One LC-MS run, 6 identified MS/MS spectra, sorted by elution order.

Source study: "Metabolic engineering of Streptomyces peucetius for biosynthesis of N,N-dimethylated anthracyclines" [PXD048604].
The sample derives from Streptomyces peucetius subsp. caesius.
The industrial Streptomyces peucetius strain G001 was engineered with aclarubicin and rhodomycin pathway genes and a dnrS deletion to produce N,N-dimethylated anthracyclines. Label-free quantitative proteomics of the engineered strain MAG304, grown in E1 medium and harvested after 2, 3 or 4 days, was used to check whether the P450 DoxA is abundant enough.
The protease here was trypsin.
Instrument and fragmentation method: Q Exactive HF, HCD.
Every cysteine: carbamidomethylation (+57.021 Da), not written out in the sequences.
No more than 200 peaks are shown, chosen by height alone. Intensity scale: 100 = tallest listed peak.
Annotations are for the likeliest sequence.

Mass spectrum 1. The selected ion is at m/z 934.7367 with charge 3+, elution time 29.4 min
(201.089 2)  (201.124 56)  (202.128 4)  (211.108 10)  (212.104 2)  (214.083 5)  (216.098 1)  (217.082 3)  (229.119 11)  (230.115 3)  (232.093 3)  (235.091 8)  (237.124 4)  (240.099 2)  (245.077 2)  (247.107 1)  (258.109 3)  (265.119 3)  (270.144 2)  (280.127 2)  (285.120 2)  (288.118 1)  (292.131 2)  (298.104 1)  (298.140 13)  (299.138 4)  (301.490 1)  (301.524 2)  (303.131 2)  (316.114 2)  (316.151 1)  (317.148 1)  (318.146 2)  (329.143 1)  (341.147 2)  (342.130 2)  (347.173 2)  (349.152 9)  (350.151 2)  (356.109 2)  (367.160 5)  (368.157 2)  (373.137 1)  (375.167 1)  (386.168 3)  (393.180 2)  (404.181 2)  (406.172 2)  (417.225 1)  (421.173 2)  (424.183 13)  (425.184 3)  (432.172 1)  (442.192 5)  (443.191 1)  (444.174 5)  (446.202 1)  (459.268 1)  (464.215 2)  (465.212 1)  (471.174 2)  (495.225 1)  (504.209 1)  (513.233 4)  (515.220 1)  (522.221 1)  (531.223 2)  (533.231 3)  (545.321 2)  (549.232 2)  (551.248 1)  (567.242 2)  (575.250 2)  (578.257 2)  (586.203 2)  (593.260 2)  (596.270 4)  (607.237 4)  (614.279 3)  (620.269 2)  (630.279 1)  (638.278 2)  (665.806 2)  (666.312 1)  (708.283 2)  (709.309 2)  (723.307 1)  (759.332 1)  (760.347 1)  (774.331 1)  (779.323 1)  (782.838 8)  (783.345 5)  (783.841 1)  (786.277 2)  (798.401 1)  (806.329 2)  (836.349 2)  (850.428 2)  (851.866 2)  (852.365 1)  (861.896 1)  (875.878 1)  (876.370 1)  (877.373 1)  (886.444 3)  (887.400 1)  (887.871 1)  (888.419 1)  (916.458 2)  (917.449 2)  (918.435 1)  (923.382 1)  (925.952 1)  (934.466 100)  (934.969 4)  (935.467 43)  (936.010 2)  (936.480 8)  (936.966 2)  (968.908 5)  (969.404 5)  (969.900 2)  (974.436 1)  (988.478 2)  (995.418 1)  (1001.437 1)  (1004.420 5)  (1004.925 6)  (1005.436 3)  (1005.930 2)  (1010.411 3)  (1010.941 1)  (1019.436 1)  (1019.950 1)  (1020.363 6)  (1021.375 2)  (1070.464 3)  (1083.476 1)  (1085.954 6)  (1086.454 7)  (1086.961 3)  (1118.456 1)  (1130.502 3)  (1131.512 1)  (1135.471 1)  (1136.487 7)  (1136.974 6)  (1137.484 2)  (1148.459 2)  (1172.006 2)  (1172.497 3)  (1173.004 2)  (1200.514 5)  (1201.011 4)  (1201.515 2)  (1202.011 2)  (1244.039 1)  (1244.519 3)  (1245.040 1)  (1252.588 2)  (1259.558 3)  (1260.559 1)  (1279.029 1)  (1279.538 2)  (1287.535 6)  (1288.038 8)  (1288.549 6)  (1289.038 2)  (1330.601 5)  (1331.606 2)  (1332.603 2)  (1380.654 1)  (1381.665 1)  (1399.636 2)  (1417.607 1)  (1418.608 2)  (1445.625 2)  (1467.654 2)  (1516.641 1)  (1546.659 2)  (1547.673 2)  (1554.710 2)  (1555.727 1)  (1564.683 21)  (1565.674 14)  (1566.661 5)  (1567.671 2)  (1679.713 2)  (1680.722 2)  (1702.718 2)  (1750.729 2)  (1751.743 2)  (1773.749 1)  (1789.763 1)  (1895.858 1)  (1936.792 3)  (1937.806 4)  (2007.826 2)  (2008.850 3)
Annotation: 235.091 [y2 +SE] | 1020.363 [y9] | 1148.459 [y10 +K] | 1564.683 [y13 +PYR] | 782.838 [y13^2+] | 1679.713 [y14 +D] | 1750.729 [y15 +A] | 875.878 [y15^2+] | 1936.792 [y17 +GE] | 968.908 [y17^2+] | 2007.826 [y18 +A] | 1004.420 [y18^2+] | 1085.954 [y19^2+ +Y] | 1136.487 [y20^2+ +T] | 1172.006 [y21^2+ +A] | 1200.514 [y22^2+ +G] | 1244.039 [y23^2+ +S] | 1287.535 [y24^2+ +S] | 229.119 [b2 +EV] | 316.151 [b3 +S] | 217.082 [y2-18] | 288.118 [y3-18] | 1546.659 [y13-18] | 1547.673 [y13-17] | 774.331 [y13-17^2+] | 995.418 [y18-18^2+] | 1279.029 [y24-17^2+] | 211.108 [b2-18] | 298.140 [b3-18] | 442.192 [b5-18] | 513.233 [b6-18] | 614.279 [b7-18] | 201.124 [a2] | 212.104 [int GAT-18] | 214.083 [int SSG-18] | 216.098 [int SGA] | 230.115 [int GAT] | 232.093 [int SSG] | 237.124 [int TY-28] | 240.099 [int AGE-18] | 245.077 [int ED] | 247.107 [int TY-18] | 258.109 [int AGE] | 265.119 [int TY] | 292.131 [int YAG] | 298.104 [int EAD-18] | 303.131 [int SSGA] | 316.114 [int EAD] | 317.148 [int SGAT] | 329.143 [int AGEA] | 342.130 [int PED] | 373.137 [int GEAD] | 393.180 [int GATY] | 417.225 [int PYR] | 421.173 [int YAGE] | 471.174 [int PEDE] | 545.321 [int PYRK] | 586.203 [int PEDED] | 202.128 [a2 13C] | 443.191 [b5-18 13C] | 783.345 [y13^2+ 13C] | 783.841 [y13^2+ 13C2] | 969.404 [y17^2+ 13C] | 969.900 [y17^2+ 13C2] | 1004.925 [y18^2+ 13C] | 1005.436 [y18^2+ 13C2] | 1005.930 [y18^2+ 13C3] | 1021.375 [y9 13C] | 1086.454 [y19^2+ 13C] | 1086.961 [y19^2+ 13C2] | 1201.011 [y22^2+ 13C] | 1201.515 [y22^2+ 13C2] | 1202.011 [y22^2+ 13C3] | 1279.538 [y24-17^2+ 13C] | 1288.038 [y24^2+ 13C] | 1288.549 [y24^2+ 13C2] | 1565.674 [y13 13C] | 1680.722 [y14 13C] | 1751.743 [y15 13C] | 1937.806 [y17 13C]
Best hit: EVSSGATYAGEADPYRKPEDEDEASE
Certainty: high, 99%

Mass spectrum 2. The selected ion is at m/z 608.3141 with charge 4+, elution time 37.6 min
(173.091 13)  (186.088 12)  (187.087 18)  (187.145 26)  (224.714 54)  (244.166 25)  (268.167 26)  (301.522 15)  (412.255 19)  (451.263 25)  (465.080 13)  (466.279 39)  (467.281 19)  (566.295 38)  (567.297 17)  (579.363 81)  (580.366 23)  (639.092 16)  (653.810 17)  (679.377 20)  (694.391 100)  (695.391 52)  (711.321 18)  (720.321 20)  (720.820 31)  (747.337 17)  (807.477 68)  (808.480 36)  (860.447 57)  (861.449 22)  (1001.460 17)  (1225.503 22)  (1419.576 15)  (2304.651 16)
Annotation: 466.279 [y3 +YRK] | 579.363 [y4 +I] | 694.391 [y5 +D] | 807.477 [y6 +L] | 173.091 [b2 +AT] | 720.321 [b13^2+] | 268.167 [b3-18] | 653.810 [b12-18^2+] | 711.321 [b13-18^2+] | 747.337 [b14-17^2+] | 186.088 [int QG] | 467.281 [y3 13C] | 580.366 [y4 13C] | 695.391 [y5 13C] | 720.820 [b13^2+ 13C] | 808.480 [y6 13C]
Best hit: ATLEKDHTQGQDDALLDIYRK
Certainty: fairly high, 90%

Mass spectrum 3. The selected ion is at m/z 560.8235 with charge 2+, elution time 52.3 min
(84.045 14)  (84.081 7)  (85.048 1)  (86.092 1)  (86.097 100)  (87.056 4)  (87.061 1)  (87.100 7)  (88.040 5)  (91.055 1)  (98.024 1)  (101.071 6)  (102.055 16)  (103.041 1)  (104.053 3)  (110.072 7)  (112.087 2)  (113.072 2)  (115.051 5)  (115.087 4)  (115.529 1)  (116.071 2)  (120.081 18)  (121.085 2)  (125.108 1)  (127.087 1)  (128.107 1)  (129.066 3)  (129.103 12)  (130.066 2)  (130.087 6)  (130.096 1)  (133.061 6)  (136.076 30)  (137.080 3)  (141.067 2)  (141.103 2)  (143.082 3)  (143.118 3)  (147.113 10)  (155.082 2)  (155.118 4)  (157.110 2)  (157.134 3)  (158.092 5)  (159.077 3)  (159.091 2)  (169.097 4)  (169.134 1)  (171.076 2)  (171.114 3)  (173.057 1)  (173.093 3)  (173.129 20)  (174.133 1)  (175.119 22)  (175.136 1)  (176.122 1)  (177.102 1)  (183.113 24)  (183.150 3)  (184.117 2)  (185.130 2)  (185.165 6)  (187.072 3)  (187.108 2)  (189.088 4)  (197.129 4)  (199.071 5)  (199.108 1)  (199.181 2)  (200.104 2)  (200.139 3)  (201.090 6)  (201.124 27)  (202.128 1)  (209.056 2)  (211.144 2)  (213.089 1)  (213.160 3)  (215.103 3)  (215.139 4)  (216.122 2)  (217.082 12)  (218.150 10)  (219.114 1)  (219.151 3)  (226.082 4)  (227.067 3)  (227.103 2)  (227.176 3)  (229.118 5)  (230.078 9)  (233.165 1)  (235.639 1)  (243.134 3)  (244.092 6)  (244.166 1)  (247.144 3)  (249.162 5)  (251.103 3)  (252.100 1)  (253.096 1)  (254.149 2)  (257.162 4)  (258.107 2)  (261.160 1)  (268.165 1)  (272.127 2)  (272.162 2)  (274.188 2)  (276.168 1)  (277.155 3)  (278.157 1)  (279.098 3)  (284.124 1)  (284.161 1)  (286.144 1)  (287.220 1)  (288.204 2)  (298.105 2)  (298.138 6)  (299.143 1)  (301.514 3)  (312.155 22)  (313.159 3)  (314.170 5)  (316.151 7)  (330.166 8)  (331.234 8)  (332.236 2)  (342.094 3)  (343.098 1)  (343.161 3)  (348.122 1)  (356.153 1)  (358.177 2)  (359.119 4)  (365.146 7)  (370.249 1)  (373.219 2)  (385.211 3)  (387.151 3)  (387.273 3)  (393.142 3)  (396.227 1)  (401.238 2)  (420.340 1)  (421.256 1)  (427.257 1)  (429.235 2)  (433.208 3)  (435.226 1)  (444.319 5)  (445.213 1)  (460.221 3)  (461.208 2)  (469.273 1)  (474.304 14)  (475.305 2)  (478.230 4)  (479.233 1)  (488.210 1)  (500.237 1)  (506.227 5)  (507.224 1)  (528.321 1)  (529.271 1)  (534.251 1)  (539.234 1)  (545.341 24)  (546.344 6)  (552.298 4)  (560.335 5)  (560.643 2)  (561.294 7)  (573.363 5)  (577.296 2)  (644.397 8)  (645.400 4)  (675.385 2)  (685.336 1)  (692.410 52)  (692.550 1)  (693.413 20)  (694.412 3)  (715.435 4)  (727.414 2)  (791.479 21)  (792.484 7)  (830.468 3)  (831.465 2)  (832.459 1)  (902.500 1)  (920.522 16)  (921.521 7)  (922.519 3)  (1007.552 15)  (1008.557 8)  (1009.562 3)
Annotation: 175.119 [y1 +R] | 274.188 [y2 +V] | 387.273 [y3 +L] | 474.304 [y4 +S] | 545.341 [y5 +A] | 692.410 [y6 +F] | 791.479 [y7 +V] | 920.522 [y8 +E] | 1007.552 [y9 +S] | 201.124 [b2 +IS] | 330.166 [b3 +E] | 429.235 [b4 +V] | 157.110 [y1-18] | 158.092 [y1-17] | 257.162 [y2-17] | 370.249 [y3-17] | 675.385 [y6-17] | 183.113 [b2-18] | 312.155 [b3-18] | 173.129 [a2] | 401.238 [a4] | 141.067 [int AS-18] | 159.077 [int AS] | 185.165 [int LV-28] | 189.088 [int SE-28] | 199.071 [int SE-18] | 213.160 [int LV] | 217.082 [int SE] | 219.114 [int FA] | 219.151 [int VF-28] | 229.118 [int EV] | 247.144 [int VF] | 254.149 [int ASL-18] | 272.162 [int ASL] | 298.138 [int SEV-18] | 316.151 [int SEV] | 84.045 [immonium E-18] | 86.097 [immonium L/I] | 102.055 [immonium E] | 112.087 [immonium R-17] | 120.081 [immonium F] | 85.048 [immonium E-18 13C] | 87.100 [immonium L/I 13C] | 121.085 [immonium F 13C] | 174.133 [a2 13C] | 176.122 [y1 13C] | 184.117 [b2-18 13C] | 202.128 [b2 13C] | 299.143 [int SEV-18 13C] | 313.159 [b3-18 13C] | 475.305 [y4 13C] | 546.344 [y5 13C] | 693.413 [y6 13C] | 694.412 [y6 13C2] | 792.484 [y7 13C] | 921.521 [y8 13C] | 922.519 [y8 13C2] | 1008.557 [y9 13C] | 1009.562 [y9 13C2]
Best hit: ISEVFASLVR
Certainty: high, 99%
Likely interfering peptide: GGDYLVDQDAAEILAK (3+, m/z 559.95): 115.051 [b2] | 147.113 [y1] | 218.150 [y2] | 230.078 [b3] | 331.234 [y3] | 393.142 [b4] | 444.319 [y4] | 506.227 [b5] | 573.363 [y5] | 644.397 [y6] | 715.435 [y7] | 830.468 [y8]

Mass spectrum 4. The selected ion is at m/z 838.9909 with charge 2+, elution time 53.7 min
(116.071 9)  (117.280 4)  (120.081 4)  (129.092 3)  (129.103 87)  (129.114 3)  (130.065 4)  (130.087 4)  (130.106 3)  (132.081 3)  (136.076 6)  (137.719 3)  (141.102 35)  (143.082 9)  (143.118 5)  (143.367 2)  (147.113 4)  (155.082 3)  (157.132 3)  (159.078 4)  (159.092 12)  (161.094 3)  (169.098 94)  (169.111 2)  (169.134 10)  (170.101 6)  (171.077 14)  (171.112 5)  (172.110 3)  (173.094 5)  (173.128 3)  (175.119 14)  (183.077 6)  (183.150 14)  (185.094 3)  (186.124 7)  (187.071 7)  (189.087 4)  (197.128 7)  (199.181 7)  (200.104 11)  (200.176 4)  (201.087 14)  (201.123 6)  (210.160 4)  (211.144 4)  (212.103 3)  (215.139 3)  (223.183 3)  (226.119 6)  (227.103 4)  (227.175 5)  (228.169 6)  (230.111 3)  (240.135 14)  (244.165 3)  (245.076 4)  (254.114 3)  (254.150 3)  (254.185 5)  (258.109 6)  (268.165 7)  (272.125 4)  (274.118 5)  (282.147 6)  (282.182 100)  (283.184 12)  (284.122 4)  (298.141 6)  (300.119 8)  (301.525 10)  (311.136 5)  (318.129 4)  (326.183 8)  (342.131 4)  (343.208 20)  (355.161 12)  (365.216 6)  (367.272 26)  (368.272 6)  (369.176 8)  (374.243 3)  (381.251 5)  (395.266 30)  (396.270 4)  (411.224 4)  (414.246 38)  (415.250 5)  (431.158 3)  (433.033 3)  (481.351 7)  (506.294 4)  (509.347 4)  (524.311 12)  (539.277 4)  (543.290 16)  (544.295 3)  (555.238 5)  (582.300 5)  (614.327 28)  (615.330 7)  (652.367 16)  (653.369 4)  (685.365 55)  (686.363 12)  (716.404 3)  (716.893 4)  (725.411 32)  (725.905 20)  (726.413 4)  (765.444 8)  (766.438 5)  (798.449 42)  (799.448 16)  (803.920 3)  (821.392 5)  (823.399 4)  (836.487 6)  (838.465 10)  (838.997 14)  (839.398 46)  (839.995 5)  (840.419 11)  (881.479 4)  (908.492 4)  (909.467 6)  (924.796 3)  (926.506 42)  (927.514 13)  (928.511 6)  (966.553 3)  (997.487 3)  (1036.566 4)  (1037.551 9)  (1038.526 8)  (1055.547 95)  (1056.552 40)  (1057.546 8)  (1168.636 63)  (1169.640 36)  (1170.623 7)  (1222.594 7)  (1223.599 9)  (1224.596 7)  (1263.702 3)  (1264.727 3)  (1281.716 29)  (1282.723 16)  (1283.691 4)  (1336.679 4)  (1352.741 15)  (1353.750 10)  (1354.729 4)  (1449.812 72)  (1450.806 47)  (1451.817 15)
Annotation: 175.119 [y1 +R] | 343.208 [y3 +PA] | 414.246 [y4 +A] | 543.290 [y5 +E] | 614.327 [y6 +A] | 685.365 [y7 +A] | 798.449 [y8 +L] | 926.506 [y9 +Q] | 1055.547 [y10 +E] | 1168.636 [y11 +I] | 1281.716 [y12 +L] | 1352.741 [y13 +A] | 1449.812 [y14 +P] | 725.411 [y14^2+] | 228.169 [b2 +KV] | 509.347 [b5 +PAL] | 326.183 [y3-17] | 908.492 [y9-18] | 1037.551 [y10-18] | 1038.526 [y10-17] | 1263.702 [y12-18] | 716.893 [y14-17^2+] | 766.438 [y15-17^2+] | 210.160 [b2-18] | 211.144 [b2-17] | 200.176 [a2] | 481.351 [a5] | 141.102 [int PA-28] | 143.082 [int AA] | 169.098 [int PA] | 169.134 [int VP-28] | 173.094 [int AE-28] | 183.077 [int AE-18] | 197.128 [int VP] | 199.181 [int LI-28] | 201.087 [int AE] | 227.175 [int LI] | 240.135 [int APA] | 254.114 [int AAE-18] | 258.109 [int EQ] | 268.165 [int VPA] | 272.125 [int AAE] | 282.182 [int PAL] | 298.141 [int EAP] | 369.176 [int AEAP] | 381.251 [int VPAL] | 395.266 [int PALI] | 524.311 [int PALIE] | 652.367 [int PALIEQ] | 129.114 [immonium R] | 170.101 [int PA 13C] | 283.184 [int PAL 13C] | 396.270 [int PALI 13C] | 415.250 [y4 13C] | 544.295 [y5 13C] | 615.330 [y6 13C] | 653.369 [int PALIEQ 13C] | 686.363 [y7 13C] | 799.448 [y8 13C] | 927.514 [y9 13C] | 928.511 [y9 13C2] | 1056.552 [y10 13C] | 1169.640 [y11 13C] | 1282.723 [y12 13C] | 1353.750 [y13 13C] | 1450.806 [y14 13C] | 1451.817 [y14 13C2]
Best hit: KVPALIEQLAAEAPAR
Certainty: high, 99%

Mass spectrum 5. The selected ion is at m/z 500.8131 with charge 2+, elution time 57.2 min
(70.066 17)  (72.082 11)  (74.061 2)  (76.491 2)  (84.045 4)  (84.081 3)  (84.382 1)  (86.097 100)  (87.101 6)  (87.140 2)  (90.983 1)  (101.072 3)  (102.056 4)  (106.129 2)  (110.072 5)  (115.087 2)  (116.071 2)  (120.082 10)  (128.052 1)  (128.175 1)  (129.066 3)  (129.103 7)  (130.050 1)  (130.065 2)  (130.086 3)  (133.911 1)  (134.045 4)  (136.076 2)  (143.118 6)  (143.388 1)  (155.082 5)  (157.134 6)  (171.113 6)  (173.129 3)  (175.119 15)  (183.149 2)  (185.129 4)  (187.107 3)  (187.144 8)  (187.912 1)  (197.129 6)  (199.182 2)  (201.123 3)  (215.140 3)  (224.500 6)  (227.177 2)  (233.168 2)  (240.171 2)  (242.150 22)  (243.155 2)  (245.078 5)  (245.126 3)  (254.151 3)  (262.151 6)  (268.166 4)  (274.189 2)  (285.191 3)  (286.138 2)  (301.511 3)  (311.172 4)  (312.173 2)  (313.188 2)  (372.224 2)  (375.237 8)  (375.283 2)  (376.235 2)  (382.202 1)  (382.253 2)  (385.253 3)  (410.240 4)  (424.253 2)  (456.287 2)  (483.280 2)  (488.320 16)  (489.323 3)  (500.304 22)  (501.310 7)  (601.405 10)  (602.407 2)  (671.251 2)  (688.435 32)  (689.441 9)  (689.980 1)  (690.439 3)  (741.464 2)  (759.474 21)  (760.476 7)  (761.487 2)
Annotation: 175.119 [y1 +R] | 262.151 [y2 +S] | 375.237 [y3 +L] | 488.320 [y4 +L] | 601.405 [y5 +L] | 688.435 [y6 +S] | 759.474 [y7 +A] | 129.066 [b2 +AG] | 242.150 [b3 +L] | 313.188 [b4 +A] | 245.126 [y2-17] | 741.464 [y7-18] | 456.287 [y9-18^2+] | 101.072 [a2] | 285.191 [a4] | 143.118 [int GL-28] | 157.134 [int LA-28] | 171.113 [int GL] | 173.129 [int SL-28] | 185.129 [int LA] | 199.182 [int LL-28] | 201.123 [int SL] | 227.177 [int LL] | 86.097 [immonium L/I] | 87.101 [immonium L/I 13C] | 243.155 [b3 13C] | 489.323 [y4 13C] | 602.407 [y5 13C] | 689.441 [y6 13C] | 690.439 [y6 13C2] | 760.476 [y7 13C]
Best hit: AGLASLLLSR
Certainty: high, 99%

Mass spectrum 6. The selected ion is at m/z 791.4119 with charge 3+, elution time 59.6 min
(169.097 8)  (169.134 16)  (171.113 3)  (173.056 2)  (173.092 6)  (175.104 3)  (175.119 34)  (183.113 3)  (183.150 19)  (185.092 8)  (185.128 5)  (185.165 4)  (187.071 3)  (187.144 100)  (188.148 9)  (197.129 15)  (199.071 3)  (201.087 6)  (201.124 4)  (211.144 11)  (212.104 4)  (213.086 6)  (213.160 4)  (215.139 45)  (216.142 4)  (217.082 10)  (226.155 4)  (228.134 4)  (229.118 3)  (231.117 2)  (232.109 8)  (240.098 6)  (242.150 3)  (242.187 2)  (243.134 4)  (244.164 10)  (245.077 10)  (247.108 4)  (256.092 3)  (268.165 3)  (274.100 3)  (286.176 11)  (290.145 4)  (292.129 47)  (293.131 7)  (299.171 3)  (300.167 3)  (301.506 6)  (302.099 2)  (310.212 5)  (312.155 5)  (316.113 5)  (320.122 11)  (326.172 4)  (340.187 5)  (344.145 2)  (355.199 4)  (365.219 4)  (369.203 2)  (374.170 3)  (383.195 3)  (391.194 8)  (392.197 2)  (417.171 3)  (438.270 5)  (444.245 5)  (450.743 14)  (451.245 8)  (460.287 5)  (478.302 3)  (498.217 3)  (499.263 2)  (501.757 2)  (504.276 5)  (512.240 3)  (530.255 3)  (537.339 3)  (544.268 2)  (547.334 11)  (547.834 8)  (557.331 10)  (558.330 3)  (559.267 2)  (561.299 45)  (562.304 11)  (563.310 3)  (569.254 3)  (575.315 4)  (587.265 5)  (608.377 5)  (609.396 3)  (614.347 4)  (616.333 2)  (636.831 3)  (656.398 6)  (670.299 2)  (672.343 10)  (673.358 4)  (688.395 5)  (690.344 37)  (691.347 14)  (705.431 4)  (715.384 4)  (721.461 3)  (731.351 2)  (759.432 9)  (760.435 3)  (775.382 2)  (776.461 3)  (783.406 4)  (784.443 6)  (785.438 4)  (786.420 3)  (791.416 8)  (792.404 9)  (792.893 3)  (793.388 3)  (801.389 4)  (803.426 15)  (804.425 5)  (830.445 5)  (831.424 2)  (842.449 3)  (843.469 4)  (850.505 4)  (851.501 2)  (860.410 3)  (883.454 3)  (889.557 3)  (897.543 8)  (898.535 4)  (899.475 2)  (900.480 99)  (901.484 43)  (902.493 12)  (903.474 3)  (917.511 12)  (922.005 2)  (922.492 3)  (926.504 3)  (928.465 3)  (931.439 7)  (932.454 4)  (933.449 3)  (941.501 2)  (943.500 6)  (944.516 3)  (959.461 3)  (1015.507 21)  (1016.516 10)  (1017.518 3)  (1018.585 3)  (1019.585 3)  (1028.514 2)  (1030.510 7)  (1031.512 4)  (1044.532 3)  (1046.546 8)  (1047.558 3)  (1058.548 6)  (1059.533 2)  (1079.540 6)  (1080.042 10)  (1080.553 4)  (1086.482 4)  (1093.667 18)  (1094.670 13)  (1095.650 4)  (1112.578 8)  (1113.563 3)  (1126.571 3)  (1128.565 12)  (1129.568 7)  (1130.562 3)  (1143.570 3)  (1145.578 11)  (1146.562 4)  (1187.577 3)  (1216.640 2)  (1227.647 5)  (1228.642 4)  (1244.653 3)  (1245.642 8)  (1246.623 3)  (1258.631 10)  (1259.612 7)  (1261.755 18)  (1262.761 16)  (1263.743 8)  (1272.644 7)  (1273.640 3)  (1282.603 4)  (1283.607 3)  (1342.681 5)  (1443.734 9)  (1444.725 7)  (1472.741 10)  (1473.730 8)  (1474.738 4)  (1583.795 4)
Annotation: 175.119 [y1 +R] | 290.145 [y2 +D] | 391.194 [y3 +T] | 504.276 [y4 +I] | 561.299 [y5 +G] | 690.344 [y6 +E] | 803.426 [y7 +L] | 900.480 [y8 +P] | 450.743 [y8^2+] | 1015.507 [y9 +D] | 1227.647 [y11 +VL] | 1342.681 [y12 +D] | 1443.734 [y13 +T] | 786.420 [y14^2+ +K] | 922.005 [y17^2+ +TGL] | 1079.540 [y20^2+ +AED] | 215.139 [b2 +TL] | 286.176 [b3 +A] | 530.255 [b5 +ED] | 801.389 [b8 +TGL] | 1145.578 [b11 +KTD] | 1244.653 [b12 +V] | 1472.741 [b14 +LD] | 374.170 [y3-17] | 544.268 [y5-17] | 672.343 [y6-18] | 883.454 [y8-17] | 197.129 [b2-18] | 268.165 [b3-18] | 512.240 [b5-18] | 670.299 [b7-18] | 187.144 [a2] | 1216.640 [a12] | 791.416 [precursor^3+] | 171.113 [int GL] | 173.092 [int AE-28] | 183.150 [int PL-28] | 185.092 [int DP-28] | 185.128 [int LA] | 185.165 [int VL-28] | 187.071 [int EG] | 199.071 [int DT-18] | 201.087 [int AE] | 201.124 [int LD-28] | 211.144 [int PL] | 213.086 [int DP] | 213.160 [int VL] | 217.082 [int DT] | 229.118 [int LD] | 242.187 [int LK] | 243.134 [int LE] | 245.077 [int ED] | 316.113 [int AED] | 326.172 [int LDP] | 340.187 [int PLE] | 444.245 [int KTDV] | 188.148 [a2 13C] | 216.142 [b2 13C] | 392.197 [y3 13C] | 451.245 [y8^2+ 13C] | 562.304 [y5 13C] | 563.310 [y5 13C2] | 691.347 [y6 13C] | 804.425 [y7 13C] | 901.484 [y8 13C] | 902.493 [y8 13C2] | 1016.516 [y9 13C] | 1017.518 [y9 13C2] | 1080.042 [y20^2+ 13C] | 1080.553 [y20^2+ 13C2] | 1228.642 [y11 13C] | 1444.725 [y13 13C]
Best hit: TLAEDTGLKTDVLDPLEGITDR
Certainty: high, 99%